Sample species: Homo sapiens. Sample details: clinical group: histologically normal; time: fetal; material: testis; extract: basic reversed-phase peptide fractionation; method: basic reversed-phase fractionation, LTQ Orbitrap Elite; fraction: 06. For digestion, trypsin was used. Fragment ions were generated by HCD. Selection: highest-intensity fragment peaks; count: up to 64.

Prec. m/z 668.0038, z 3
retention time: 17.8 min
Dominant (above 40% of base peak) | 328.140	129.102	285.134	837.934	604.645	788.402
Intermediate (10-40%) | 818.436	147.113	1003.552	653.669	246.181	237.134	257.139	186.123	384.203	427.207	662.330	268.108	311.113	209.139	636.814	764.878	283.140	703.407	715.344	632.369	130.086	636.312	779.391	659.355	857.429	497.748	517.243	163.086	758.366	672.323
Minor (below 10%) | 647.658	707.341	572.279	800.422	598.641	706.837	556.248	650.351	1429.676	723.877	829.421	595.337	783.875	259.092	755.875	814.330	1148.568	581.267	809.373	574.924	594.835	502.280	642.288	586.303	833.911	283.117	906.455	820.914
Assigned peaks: 147.113 -> y1 +K, 246.181 -> y2 +V, 632.369 -> y6, 703.407 -> y7 +A, 818.436 -> y8 +D, 1003.552 -> y10 +GK, 502.280 -> y10^2+, 594.835 -> y12^2+ +GK, 659.355 -> y13^2+ +E, 723.877 -> y14^2+ +E, 788.402 -> y15^2+ +E, 837.934 -> y16^2+ +V, 906.455 -> y17^2+ +H, 604.645 -> y17^3+, 328.140 -> b2 +(carb)-FH, 427.207 -> b3 +V, 556.248 -> b4 +E, 814.330 -> b6 +EE, 129.102 -> y1-18, 130.086 -> y1-17, 800.422 -> y8-18, 650.351 -> y13-18^2+, 779.391 -> y15-18^2+, 829.421 -> y16-17^2+, 163.086 -> a1, 662.330 -> parent-17^3+, 186.123 -> int GK, 209.139 -> int HV-28, 237.134 -> int HV, 259.092 -> int EE, 595.337 -> y12^2+ isotope
Top candidate: (carb)-FHVEEEGKGKDASGNKVK (near certain)
Modified residues: carbamylation on the N-terminus
Molecular formula: C85H136N26O30
Theoretical neutral mass: 2000.9916 Da
Bonds covered: 12 of 17
Residues whose order the peaks leave open: G7-K8, G9-K10, S13-K16